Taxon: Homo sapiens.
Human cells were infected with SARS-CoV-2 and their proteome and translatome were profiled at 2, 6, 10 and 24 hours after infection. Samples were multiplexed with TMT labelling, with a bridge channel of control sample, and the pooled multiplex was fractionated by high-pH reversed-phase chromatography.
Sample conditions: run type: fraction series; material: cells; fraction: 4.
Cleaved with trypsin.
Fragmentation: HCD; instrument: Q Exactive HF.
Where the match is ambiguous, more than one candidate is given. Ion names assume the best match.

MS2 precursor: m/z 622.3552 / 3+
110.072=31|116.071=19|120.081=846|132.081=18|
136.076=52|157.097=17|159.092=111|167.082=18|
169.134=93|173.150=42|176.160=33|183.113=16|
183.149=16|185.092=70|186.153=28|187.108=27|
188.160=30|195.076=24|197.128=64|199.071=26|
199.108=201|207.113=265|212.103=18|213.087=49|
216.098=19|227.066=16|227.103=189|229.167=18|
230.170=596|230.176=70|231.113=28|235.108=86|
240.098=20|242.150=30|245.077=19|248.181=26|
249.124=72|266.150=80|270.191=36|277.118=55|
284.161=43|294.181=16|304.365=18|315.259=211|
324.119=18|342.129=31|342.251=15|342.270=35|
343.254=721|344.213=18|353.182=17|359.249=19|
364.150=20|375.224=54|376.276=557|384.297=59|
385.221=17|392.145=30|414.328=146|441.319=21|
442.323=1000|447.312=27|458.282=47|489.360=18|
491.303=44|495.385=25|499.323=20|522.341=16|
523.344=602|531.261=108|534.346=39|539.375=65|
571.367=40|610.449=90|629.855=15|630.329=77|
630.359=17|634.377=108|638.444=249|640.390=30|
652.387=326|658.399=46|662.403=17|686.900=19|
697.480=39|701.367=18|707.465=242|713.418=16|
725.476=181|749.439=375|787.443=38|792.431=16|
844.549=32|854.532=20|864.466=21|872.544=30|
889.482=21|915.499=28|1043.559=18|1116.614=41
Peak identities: 376.276 [y1 +K[TMT6plex]]; 523.344 [y2 +F]; 652.387 [y3 +E]; 749.439 [y4 +P]; 375.224 [y4++]; 864.466 [y5 +D]; 343.254 [b1 +[TMT6plex]-L]; 442.323 [b2 +V]; 539.375 [b3 +P]; 638.444 [b4 +V]; 725.476 [b5 +S]; 872.544 [b6 +F]; 1116.614 [b8 +ED]; 359.249 [y1-NH3]; 634.377 [y3-H2O]; 707.465 [b5-H2O]; 854.532 [b6-H2O]; 315.259 [a1]; 414.328 [a2]; 610.449 [a4]; 697.480 [a5]; 844.549 [a6]; 169.134 [internal-VP-CO]; 185.092 [internal-DP-CO]; 187.108 [internal-VS]; 197.128 [internal-VP]; 199.108 [internal-PE-CO]; 207.113 [internal-SF-CO]; 213.087 [internal-DP]; 227.066 [internal-ED-H2O]; 227.103 [internal-PE]; 235.108 [internal-SF]; 245.077 [internal-ED]; 249.124 [internal-FE-CO]; 266.150 [internal-PVS-H2O]; 277.118 [internal-FE]; 284.161 [internal-PVS]; 324.119 [internal-EDP-H2O]; 342.129 [internal-EDP]; 364.150 [internal-SFE]; 392.145 [internal-FED]; 120.081 [immonium F]; 230.170 [cleaved tag]
First choice: [TMT6plex]-LVPVSFEDPEFK[TMT6plex]
Probability correct: 0.99
Chemical formula: C83[13C]8H139N15[15N]2O24 | Theoretical neutral mass: 1864.0388 Da | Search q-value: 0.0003 | Protein match: Isoform ATE1-2 of Arginyl-tRNA--protein transferase 1 (ATE1, O95260-2) | Position in protein: 274-285 | Measured neutral mass: 1864.044 Da
Apparently also in the isolation window: [TMT6plex]-GEDVPLTEQTVSQVLQSAK[TMT6plex] [z=4] - 447.312 [y2]; 531.261 [b3]; 534.346 [y3]; 630.329 [b4]; 662.403 [y4]